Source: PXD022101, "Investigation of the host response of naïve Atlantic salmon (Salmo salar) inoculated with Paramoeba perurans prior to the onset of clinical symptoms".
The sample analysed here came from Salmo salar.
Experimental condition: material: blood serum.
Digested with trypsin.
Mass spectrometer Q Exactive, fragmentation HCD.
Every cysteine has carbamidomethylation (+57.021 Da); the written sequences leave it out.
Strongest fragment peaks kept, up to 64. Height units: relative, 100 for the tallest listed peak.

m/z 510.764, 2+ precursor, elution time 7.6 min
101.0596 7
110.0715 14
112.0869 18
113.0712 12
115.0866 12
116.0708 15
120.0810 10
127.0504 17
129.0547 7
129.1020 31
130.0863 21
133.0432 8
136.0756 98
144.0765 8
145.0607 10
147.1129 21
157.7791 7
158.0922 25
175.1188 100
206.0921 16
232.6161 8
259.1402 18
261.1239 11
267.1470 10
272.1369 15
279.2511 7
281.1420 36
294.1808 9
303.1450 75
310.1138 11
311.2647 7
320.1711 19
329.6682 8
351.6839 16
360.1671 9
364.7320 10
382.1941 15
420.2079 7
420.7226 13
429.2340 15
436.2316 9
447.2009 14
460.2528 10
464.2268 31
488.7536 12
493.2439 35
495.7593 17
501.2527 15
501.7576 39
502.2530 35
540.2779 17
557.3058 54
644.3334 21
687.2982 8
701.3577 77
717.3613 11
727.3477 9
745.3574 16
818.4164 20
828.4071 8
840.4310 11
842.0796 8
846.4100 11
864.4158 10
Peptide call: YRGSPPSTR - very high
PTMs: none
Theoretical neutral mass: 1019.5148 Da
Cleavages seen: 8 of 8
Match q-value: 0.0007
Species: Salmo salar
Neutral mass: 1019.513 Da
Stretches of unproven order: none
Matched peaks:
101.0596 7 n/a
110.0715 14 n/a
112.0869 18 imm. R-NH3
113.0712 12 n/a
115.0866 12 n/a
116.0708 15 n/a
120.0810 10 n/a
127.0504 17 internal GS-H2O
129.0547 7 n/a
129.1020 31 n/a
130.0863 21 n/a
133.0432 8 n/a
136.0756 98 imm. Y
144.0765 8 n/a
145.0607 10 internal GS
147.1129 21 n/a
157.7791 7 n/a
158.0922 25 y1-NH3
175.1188 100 y1
206.0921 16 n/a
232.6161 8 b4²⁺
259.1402 18 y2-NH3
261.1239 11 n/a
267.1470 10 n/a
272.1369 15 b5-H2O²⁺
279.2511 7 n/a
281.1420 36 b5²⁺
294.1808 9 n/a
303.1450 75 b2-NH3
310.1138 11 n/a
311.2647 7 n/a
320.1711 19 b2
329.6682 8 b6²⁺
351.6839 16 n/a
360.1671 9 b3-NH3
364.7320 10 n/a
382.1941 15 n/a
420.2079 7 n/a
420.7226 13 y8-NH3²⁺
429.2340 15 y8²⁺
436.2316 9 a4
447.2009 14 b4-NH3
460.2528 10 y4
464.2268 31 b4
488.7536 12 n/a
493.2439 35 n/a
495.7593 17 n/a
501.2527 15 n/a
501.7576 39 p-H2O²⁺
502.2530 35 p-NH3²⁺
540.2779 17 y5-NH3
557.3058 54 y5
644.3334 21 y6
687.2982 8 n/a
701.3577 77 y7
717.3613 11 n/a
727.3477 9 b7-H2O
745.3574 16 b7
818.4164 20 a8
828.4071 8 b8-H2O
840.4310 11 y8-NH3
842.0796 8 n/a
846.4100 11 b8
864.4158 10 n/a